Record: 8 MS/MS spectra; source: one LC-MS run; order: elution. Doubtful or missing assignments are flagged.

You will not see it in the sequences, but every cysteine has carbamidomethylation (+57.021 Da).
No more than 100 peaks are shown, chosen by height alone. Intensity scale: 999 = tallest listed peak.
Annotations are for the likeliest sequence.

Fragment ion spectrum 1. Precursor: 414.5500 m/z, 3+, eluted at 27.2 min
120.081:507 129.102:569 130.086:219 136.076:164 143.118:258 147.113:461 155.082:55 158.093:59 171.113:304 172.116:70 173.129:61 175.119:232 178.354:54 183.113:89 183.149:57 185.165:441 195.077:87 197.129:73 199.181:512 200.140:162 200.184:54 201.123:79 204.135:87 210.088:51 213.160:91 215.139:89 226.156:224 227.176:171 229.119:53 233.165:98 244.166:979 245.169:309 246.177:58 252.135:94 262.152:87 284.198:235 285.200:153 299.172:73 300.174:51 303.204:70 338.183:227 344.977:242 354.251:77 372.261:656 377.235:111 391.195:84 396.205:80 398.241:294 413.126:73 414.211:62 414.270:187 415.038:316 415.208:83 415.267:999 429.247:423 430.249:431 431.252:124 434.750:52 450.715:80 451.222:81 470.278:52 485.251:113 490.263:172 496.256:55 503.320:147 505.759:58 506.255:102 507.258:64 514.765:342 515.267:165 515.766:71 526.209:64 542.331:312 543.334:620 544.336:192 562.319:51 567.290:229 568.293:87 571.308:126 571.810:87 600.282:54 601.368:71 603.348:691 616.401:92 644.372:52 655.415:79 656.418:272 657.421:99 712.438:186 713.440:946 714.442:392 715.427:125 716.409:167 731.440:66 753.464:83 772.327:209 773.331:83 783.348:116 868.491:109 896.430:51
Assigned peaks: Imm-F = 120.081 | Imm-Y = 136.076 | y1-17 = 158.093 | y1 = 175.119 | a2 = 200.140 | b4-18^2 = 226.156 | y2 = 338.183 | y7^2 = 450.715 | y3 = 485.251 | y4 = 600.282 | y6 = 772.327 | y6+i = 773.331
Interpretation: NLLKGDDFYR picked at isotope +1
Assignment confidence: 90%
Could also be: nothing close
Modifications: none
Calculated mass: 1239.6248 Da

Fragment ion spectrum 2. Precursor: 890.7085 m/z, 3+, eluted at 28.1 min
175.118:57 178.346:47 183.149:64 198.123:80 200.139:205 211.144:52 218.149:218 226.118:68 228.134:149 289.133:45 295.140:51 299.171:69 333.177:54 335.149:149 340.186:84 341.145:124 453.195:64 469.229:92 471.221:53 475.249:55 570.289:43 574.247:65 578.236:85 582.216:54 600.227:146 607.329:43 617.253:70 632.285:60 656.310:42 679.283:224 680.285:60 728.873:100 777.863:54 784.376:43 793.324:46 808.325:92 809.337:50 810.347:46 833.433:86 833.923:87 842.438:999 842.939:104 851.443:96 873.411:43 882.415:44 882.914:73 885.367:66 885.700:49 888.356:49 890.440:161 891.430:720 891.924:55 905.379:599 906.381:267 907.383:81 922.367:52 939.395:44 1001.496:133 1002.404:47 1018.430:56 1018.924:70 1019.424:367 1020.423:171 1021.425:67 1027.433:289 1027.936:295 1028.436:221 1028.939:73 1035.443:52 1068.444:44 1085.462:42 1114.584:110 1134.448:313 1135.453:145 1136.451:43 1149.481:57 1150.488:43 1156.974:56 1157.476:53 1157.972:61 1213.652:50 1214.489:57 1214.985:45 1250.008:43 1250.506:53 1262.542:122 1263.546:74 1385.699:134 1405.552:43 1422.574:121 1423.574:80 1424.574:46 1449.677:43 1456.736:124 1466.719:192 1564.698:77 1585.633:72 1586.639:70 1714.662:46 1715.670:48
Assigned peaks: y1 = 175.118 | internal-PL-28 = 183.149 | internal-PL = 211.144 | b2-17 = 226.118 | internal-CK = 289.133 | y2 = 335.149 | internal-PLE = 340.186 | b3-17 = 341.145 | y7^2 = 453.195 | internal-PLEE = 469.229 | y4 = 578.236 | b6-17 = 600.227 | b6 = 617.253 | y5 = 679.283 | y5+i = 680.285 | y12^2 = 793.324 | y6 = 808.325 | y7-17 = 888.356 | y7 = 905.379 | y7+i = 906.381 | y7+2i = 907.383 | y14^2 = 922.367 | b9-17 = 939.395 | y8-17 = 1002.404 | y16-18^2 = 1018.430 | y16-18^2+i = 1018.924 | y8 = 1019.424 | y8+i = 1020.423 | y8+2i = 1021.425 | y16^2 = 1027.433 | y16^2+i = 1027.936 | y16^2+2i = 1028.436 | y16^2+3i = 1028.939 | b10-17 = 1068.444 | y9 = 1134.448 | y9+i = 1135.453 | y9+2i = 1136.451 | y19^2 = 1156.974 | y19^2+i = 1157.476 | y19^2+2i = 1157.972 | y20^2 = 1214.489 | y20^2+i = 1214.985 | y21^2 = 1250.008 | y21^2+i = 1250.506 | y10 = 1262.542 | y10+i = 1263.546 | y11-17 = 1405.552 | y11 = 1422.574 | y11+i = 1423.574 | y11+2i = 1424.574 | y12 = 1585.633 | y12+i = 1586.639
Interpretation: (carb)-KADGSDPLEEYCKDNPETNECR
Assignment confidence: 90%
Could also be: nothing close
Modifications: carbamylation on the N-terminus
Calculated mass: 2669.0970 Da

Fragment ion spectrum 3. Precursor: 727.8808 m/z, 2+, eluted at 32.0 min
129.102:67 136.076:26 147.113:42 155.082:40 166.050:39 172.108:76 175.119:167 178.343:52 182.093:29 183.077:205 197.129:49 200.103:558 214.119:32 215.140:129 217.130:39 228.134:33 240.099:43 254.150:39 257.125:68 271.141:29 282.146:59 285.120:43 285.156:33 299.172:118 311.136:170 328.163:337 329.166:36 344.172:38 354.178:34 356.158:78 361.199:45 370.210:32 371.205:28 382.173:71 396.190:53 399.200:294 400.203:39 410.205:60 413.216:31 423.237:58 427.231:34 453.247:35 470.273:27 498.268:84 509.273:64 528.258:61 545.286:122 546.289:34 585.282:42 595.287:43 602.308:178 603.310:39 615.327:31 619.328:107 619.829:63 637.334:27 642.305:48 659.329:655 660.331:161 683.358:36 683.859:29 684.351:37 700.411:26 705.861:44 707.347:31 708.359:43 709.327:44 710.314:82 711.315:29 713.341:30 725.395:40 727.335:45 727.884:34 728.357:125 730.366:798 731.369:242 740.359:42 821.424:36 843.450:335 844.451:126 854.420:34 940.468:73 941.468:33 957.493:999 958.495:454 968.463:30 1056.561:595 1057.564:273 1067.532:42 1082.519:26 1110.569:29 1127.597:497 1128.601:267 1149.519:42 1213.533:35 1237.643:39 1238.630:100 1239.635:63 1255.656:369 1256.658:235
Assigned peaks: internal-GP = 155.082 | a2 = 172.108 | y1 = 175.119 | b2-18 = 182.093 | b2-17 = 183.077 | b2 = 200.103 | internal-VN = 214.119 | internal-NL = 228.134 | internal-QQ = 257.125 | internal-AVN = 285.156 | internal-QAV = 299.172 | b3-17 = 311.136 | b3 = 328.163 | b3+i = 329.166 | y2-17 = 344.172 | y2 = 361.199 | a4 = 371.205 | b4-17 = 382.173 | b4 = 399.200 | b4+i = 400.203 | internal-QAVN = 413.216 | internal-QQAV = 427.231 | a5 = 470.273 | b5 = 498.268 | y4-17 = 528.258 | y4 = 545.286 | y4+i = 546.289 | y5-17 = 585.282 | b6-17 = 595.287 | y5 = 602.308 | y5+i = 603.310 | y12-18^2 = 619.328 | y12-18^2+i = 619.829 | y6-17 = 642.305 | y6 = 659.329 | y6+i = 660.331 | y13-18^2 = 683.358 | y13-18^2+i = 683.859 | y7-17 = 713.341 | b7 = 725.395 | precursor^2 = 727.884 | y7 = 730.366 | y7+i = 731.369 | y8 = 843.450 | y8+i = 844.451 | y9-17 = 940.468 | y9-17+i = 941.468 | y9 = 957.493 | y9+i = 958.495 | y10 = 1056.561 | y10+i = 1057.564 | y11-17 = 1110.569 | y11 = 1127.597 | y11+i = 1128.601 | y12-18 = 1237.643 | y12-17 = 1238.630 | y12-17+i = 1239.635 | y12 = 1255.656 | y12+i = 1256.658
Interpretation: AQQAVNLAGGPSWR
Assignment confidence: 99%
Could also be: nothing close
Modifications: none
Calculated mass: 1453.7426 Da
Specificity: one end was not made by the enzyme

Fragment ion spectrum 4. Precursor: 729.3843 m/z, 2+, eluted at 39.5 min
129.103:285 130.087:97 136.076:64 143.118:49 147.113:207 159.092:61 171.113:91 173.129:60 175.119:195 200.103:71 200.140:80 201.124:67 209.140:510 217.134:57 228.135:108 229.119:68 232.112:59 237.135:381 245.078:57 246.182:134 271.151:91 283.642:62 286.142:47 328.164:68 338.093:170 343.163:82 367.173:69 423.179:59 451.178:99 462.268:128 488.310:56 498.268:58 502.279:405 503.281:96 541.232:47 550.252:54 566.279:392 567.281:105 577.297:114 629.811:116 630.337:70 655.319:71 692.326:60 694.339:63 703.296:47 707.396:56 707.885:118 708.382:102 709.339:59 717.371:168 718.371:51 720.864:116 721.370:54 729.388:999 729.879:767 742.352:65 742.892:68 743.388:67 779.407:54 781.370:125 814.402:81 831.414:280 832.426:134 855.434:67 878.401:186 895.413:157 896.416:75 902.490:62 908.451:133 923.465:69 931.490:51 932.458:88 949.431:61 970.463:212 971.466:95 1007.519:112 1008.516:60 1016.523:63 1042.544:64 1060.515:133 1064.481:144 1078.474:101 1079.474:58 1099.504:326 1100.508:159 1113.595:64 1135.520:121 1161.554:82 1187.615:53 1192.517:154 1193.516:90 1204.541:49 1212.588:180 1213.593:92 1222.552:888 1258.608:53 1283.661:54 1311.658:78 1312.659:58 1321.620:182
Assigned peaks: y1-18 = 129.103 | y1-17 = 130.087 | y1 = 147.113 | y2 = 246.182 | b2 = 271.151 | b6^2 = 328.164 | y4 = 488.310 | b10^2 = 550.252 | b6 = 655.319 | precursor^2 = 729.388 | b7 = 742.352 | b8 = 855.434 | b9 = 970.463 | b9+i = 971.466 | b10 = 1099.504 | b10+i = 1100.508 | y11 = 1187.615 | b11 = 1212.588 | b11+i = 1213.593 | a12 = 1283.661 | b12 = 1311.658 | b12+i = 1312.659
Interpretation: (carb)-ARPSAESLDELVK
Assignment confidence: 40%
Could also be: something else [60%]

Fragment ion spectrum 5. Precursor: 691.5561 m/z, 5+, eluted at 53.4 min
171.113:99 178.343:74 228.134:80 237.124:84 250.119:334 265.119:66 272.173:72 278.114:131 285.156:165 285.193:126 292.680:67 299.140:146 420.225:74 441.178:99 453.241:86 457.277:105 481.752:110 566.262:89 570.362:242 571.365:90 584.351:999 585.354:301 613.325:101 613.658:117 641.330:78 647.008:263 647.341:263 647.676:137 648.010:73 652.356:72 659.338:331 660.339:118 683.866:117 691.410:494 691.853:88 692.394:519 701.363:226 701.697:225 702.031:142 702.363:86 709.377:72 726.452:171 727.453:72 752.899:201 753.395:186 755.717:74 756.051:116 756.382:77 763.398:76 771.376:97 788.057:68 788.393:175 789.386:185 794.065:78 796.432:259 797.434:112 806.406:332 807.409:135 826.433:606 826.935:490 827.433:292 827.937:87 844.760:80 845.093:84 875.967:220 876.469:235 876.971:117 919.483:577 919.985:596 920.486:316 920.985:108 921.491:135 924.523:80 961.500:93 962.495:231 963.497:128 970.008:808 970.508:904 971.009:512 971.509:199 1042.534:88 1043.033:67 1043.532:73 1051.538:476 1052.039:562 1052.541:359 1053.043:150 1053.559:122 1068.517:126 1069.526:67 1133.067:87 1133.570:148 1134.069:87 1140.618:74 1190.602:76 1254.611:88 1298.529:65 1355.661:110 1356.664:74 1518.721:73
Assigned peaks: internal-GL = 171.113 | internal-LN = 228.134 | internal-YT-28 = 237.124 | internal-NY-28 = 250.119 | internal-YT = 265.119 | y2 = 272.173 | internal-NY = 278.114 | internal-GLN = 285.156 | b2 = 285.193 | y5^2 = 292.680 | internal-NYY = 441.178 | b8^2 = 453.241 | b9^2 = 481.752 | y5 = 584.351 | y5+i = 585.354 | y16^3 = 613.325 | y16^3+i = 613.658 | b6-18 = 641.330 | y17^3 = 647.008 | y17^3+i = 647.341 | y17^3+2i = 647.676 | y17^3+3i = 648.010 | y11^2 = 652.356 | b6 = 659.338 | y29^5 = 660.339 | y18^3 = 701.363 | y18^3+i = 701.697 | y18^3+2i = 702.031 | y18^3+3i = 702.363 | y12^2 = 709.377 | y13^2 = 752.899 | y13^2+i = 753.395 | y19^3 = 755.717 | y19^3+i = 756.051 | y19^3+2i = 756.382 | b7-18 = 788.393 | b7-17 = 789.386 | y7 = 796.432 | y7+i = 797.434 | b7 = 806.406 | b7+i = 807.409 | y14^2 = 826.433 | y14^2+i = 826.935 | y14^2+2i = 827.433 | y14^2+3i = 827.937 | y15^2 = 875.967 | y15^2+i = 876.469 | y15^2+2i = 876.971 | y16^2 = 919.483 | y16^2+i = 919.985 | y16^2+2i = 920.486 | y16^2+3i = 920.985 | y8 = 924.523 | y17-17^2 = 961.500 | b9 = 962.495 | b9+i = 963.497 | y17^2 = 970.008 | y17^2+i = 970.508 | y17^2+2i = 971.009 | y17^2+3i = 971.509 | y18-18^2 = 1042.534 | y18-18^2+i = 1043.033 | y18-18^2+2i = 1043.532 | y18^2 = 1051.538 | y18^2+i = 1052.039 | y18^2+2i = 1052.541 | y18^2+3i = 1053.043 | y19^2 = 1133.067 | y19^2+i = 1133.570 | y19^2+2i = 1134.069
Interpretation: (carb)-LKASTDFVGLNYYTSVFSNHLEKPDPSKPR
Assignment confidence: 85%
Could also be: something else [15%]
Modifications: carbamylation on the N-terminus
Calculated mass: 3452.7365 Da

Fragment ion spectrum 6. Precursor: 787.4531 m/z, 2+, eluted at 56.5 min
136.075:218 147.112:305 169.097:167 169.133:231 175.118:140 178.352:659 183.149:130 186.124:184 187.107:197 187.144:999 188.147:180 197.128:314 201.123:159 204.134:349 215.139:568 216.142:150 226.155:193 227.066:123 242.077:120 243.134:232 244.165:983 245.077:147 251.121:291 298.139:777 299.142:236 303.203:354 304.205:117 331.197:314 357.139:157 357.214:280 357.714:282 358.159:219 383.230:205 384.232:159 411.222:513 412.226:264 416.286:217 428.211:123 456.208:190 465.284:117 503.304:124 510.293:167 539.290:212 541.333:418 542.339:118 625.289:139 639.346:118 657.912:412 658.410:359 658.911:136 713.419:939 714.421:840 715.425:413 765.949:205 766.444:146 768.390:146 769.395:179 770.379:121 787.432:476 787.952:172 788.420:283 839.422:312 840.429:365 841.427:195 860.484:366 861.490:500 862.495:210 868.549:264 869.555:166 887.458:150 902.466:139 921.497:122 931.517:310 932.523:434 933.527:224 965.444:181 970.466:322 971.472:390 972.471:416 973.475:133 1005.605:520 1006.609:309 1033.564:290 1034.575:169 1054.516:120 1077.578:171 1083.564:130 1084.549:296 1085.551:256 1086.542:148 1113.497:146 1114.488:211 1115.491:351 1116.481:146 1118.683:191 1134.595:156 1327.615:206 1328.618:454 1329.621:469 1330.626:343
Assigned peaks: y1 = 147.112 | y2-18 = 226.155 | b2-18 = 242.077 | y2 = 244.165 | y3 = 331.197 | b3 = 357.139 | a4 = 428.211 | b4 = 456.208 | internal-IHTL = 465.284 | y9^2 = 503.304 | y5 = 541.333 | y5+i = 542.339 | y12^2 = 657.912 | y12^2+i = 658.410 | y12^2+2i = 658.911 | y13-18^2 = 713.419 | y8 = 868.549 | y8+i = 869.555 | b8-18 = 902.466 | y9 = 1005.605 | y9+i = 1006.609 | b9 = 1033.564 | b9+i = 1034.575 | y10 = 1118.683
Interpretation: (carb)-SEPVIHTLLPLSPK
Assignment confidence: 85%
Could also be: something else [15%]
Modifications: carbamylation on the N-terminus
Calculated mass: 1572.8875 Da

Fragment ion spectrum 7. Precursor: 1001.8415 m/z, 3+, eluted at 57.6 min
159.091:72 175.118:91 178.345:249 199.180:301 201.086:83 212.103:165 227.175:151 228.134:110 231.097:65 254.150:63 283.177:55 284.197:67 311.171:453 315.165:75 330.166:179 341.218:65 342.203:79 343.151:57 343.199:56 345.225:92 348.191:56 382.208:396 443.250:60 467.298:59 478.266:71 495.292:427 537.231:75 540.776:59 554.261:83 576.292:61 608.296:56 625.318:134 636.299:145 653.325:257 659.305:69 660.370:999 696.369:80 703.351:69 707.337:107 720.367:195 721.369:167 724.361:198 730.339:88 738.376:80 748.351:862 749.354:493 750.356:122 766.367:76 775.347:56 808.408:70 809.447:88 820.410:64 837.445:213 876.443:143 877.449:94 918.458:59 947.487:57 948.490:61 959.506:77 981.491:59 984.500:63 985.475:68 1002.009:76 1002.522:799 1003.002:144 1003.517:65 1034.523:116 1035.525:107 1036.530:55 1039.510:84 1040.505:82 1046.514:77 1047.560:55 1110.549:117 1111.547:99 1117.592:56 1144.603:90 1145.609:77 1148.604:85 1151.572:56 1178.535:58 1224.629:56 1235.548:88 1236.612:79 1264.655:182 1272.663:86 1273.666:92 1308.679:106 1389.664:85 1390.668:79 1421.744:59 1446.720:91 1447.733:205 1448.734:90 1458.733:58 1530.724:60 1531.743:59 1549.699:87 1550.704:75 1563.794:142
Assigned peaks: a2 = 199.180 | y2-18 = 201.086 | b2 = 227.175 | b3 = 284.197 | internal-ISF = 348.191 | internal-PPSFTE = 659.305 | y13-18^2 = 720.367 | y7-18 = 730.339 | y7 = 748.351 | y7+i = 749.354 | y7+2i = 750.356 | y8 = 876.443 | y8+i = 877.449 | y18-18^2 = 1034.523 | y9 = 1039.510 | y9+i = 1040.505 | y10 = 1110.549 | y10+i = 1111.547 | b10 = 1144.603 | b10+i = 1145.609 | b11 = 1272.663 | b11+i = 1273.666
Interpretation: IIGFDNTRQVQCISFIAYKPPSFTEA picked at isotope +1
Assignment confidence: 70%
Could also be: IIGFDN(deam)TRQVQCISFIAYKPPSFTEA [15%]; something else [15%]

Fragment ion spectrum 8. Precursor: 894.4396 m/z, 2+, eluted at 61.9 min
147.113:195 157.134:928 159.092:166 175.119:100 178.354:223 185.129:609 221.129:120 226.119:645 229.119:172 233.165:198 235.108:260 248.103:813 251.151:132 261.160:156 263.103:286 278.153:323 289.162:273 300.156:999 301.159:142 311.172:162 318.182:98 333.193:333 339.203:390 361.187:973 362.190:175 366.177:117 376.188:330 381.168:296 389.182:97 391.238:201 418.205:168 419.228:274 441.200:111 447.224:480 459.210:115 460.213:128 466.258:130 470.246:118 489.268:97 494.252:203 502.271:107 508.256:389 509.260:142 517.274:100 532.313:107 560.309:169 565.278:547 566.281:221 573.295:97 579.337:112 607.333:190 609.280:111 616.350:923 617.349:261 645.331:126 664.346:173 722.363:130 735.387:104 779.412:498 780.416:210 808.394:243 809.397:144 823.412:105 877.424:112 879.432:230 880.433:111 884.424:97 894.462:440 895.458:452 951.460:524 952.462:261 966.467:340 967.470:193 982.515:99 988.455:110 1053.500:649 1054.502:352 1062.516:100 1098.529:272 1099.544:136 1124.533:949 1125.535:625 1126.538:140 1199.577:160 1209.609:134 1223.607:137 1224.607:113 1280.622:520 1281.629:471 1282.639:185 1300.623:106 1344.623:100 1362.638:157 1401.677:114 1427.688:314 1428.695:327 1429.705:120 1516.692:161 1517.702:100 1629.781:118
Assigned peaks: y1 = 175.119 | b2 = 248.103 | y3 = 289.162 | internal-IFG = 318.182 | a3 = 333.193 | b3 = 361.187 | b3+i = 362.190 | y4 = 418.205 | b4 = 508.256 | b4+i = 509.260 | y5 = 517.274 | b5 = 565.278 | b5+i = 566.281 | y6 = 645.331 | b6 = 664.346 | b7 = 735.387 | y7 = 808.394 | y7+i = 809.397 | y8 = 879.432 | y8+i = 880.433 | y9 = 966.467 | y9+i = 967.470 | y10 = 1053.500 | y10+i = 1054.502 | y11 = 1124.533 | y11+i = 1125.535 | y11+2i = 1126.538 | y12 = 1223.607 | y12+i = 1224.607 | y13 = 1280.622 | y13+i = 1281.629 | y13+2i = 1282.639 | y14 = 1427.688 | y14+i = 1428.695 | y14+2i = 1429.705
Interpretation: (carb)-GFIFGVASSAYQVEGGR
Assignment confidence: 90%
Could also be: nothing close
Modifications: carbamylation on the N-terminus
Calculated mass: 1786.8638 Da

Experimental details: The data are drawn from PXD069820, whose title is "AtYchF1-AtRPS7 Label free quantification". Sample origin: Arabidopsis thaliana. Recorded for this sample: material: whole seedlings; time: 11 days old. The proteins underwent trypsin digestion. Setup: Orbitrap Fusion Lumos, HCD.